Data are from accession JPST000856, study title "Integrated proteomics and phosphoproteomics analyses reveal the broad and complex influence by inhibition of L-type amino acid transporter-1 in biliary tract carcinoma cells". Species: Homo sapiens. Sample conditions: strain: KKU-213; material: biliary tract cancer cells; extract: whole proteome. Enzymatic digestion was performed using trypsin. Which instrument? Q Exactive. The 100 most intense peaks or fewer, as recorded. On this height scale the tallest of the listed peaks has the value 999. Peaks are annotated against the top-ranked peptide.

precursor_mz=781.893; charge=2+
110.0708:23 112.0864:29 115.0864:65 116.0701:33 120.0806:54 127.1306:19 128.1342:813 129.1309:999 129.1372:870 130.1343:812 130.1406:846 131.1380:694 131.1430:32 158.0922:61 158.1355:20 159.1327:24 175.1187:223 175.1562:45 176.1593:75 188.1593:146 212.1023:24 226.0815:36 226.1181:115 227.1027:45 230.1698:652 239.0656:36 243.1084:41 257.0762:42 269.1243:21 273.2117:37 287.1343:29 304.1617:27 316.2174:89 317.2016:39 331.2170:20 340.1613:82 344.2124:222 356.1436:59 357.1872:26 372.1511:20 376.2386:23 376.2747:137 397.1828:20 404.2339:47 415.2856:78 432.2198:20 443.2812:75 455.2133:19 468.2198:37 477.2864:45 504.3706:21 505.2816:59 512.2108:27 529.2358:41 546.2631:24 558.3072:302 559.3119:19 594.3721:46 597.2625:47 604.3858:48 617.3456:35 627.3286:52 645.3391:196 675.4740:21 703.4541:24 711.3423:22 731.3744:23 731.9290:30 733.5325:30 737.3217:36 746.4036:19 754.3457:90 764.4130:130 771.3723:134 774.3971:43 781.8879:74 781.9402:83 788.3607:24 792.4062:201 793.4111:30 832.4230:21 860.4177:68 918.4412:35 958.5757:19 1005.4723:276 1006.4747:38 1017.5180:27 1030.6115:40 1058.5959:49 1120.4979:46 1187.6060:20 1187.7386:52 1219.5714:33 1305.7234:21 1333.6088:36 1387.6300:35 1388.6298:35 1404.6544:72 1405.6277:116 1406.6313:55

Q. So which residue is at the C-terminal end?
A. Residue: arginine (R).

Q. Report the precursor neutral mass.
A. 1561.771 Da, obtained as 2 × (m/z − 1.00728).

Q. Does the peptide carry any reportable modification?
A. Yes; a TMT 6/10/11-plex tag on the N-terminus.

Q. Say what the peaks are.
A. 175.1187 is y1, 304.1617 is y2, 432.2198 is y3, 546.2631 is y4, 771.3723 is y6, 918.4412 is y7, 1005.4723 is y8, 1120.4979 is y9, 1219.5714 is y10, 344.2124 is b1, 443.2812 is b2, 558.3072 is b3, 645.3391 is b4, 792.4062 is b5, 1017.5180 is b7, 158.0922 is y1-NH3, 287.1343 is y2-NH3, 529.2358 is y4-NH3, 754.3457 is y6-NH3, 627.3286 is b4-H2O, 774.3971 is b5-H2O, 316.2174 is a1, 415.2856 is a2, 617.3456 is a4, 764.4130 is a5, 781.8879 is precursor++, 226.1181 is int PQ, 243.1084 is int QN, 340.1613 is int PQN, 372.1511 is int NQE, 468.2198 is int PQNQ, 597.2625 is int PQNQE, 112.0864 is Imm-R-NH3, 120.0806 is Imm-F, 230.1698 is intact tag, 127.1306 is reporter ion, 128.1342 is reporter ion, 129.1309 is reporter ion, 129.1372 is reporter ion, 130.1343 is reporter ion, 130.1406 is reporter ion, 131.1380 is reporter ion, 131.1430 is reporter ion, 559.3119 is b3 13C, 793.4111 is b5 13C, 1006.4747 is y8 13C

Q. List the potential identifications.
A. (+229.16)-NVDSFPQNQER, 99%

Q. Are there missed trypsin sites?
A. There are none.